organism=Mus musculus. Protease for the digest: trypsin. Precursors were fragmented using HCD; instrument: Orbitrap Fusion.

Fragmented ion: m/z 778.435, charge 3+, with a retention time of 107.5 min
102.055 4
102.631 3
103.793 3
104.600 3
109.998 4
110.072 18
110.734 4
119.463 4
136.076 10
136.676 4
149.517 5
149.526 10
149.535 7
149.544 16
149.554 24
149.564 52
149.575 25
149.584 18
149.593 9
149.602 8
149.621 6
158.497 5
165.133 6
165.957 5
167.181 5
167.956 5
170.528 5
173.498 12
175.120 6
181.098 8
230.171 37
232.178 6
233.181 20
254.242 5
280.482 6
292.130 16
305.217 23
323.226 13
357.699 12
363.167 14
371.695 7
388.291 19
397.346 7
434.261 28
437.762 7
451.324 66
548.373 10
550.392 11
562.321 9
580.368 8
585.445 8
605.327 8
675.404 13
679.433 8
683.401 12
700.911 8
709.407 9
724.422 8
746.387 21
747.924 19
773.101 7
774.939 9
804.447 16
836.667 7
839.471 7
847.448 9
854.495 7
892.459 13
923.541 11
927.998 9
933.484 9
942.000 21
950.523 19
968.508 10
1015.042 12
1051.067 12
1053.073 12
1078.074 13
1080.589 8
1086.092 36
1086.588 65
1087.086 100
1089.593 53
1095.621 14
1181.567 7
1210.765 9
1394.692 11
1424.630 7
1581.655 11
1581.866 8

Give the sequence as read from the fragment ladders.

The precursor has m/z 778.435 and charge 3+, which gives a neutral mass of 2332.283 Da.

y ions read from the C-terminal end; the starting point is water plus a proton (19.018):
y1 451.324: +432.306 = K(+304.21)
y2 550.392: +99.068 = V
y3 679.433: +129.041 = E
y4 839.471: +160.038 = C(+57.02)
y5 968.508: +129.037 = E
The gap from the last y ion to the whole peptide (MH+) is 1364.78, which corresponds to an unresolved gap

b ions read from the N-terminal end; the starting point is a proton (1.007):
b1 434.261: +433.254 = E with the terminal +304.21
b2 562.321: +128.060 = Q
b3 675.404: +113.083 = L/I
b4 804.447: +129.043 = E
b5 933.484: +129.037 = E

Given the precursor mass, the b ion at 933.484 and the y ion at 968.508 break bonds that are 432.31 apart: K(+304.21)

matched_peptide = (tmtpro)-EQLEEK(tmtpro)EC(cam)EVK(tmtpro); calculated_mass = 2332.277 Da. Note that the steps do not separate L from I.

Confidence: 99%
Fragment assignments: y1 (451.324); y2 (550.392); y3 (679.433); y4 (839.471); y5 (968.508); y6 2+ (700.911); y10 2+ (950.523); b1 (434.261); b2 (562.321); b3 (675.404); b4 (804.447); b5 (933.484); b6 2+ (683.401); b7 2+ (747.924); b9 2+ (892.459); b10 2+ (942.000); immonium E (102.055); tag ion (305.217)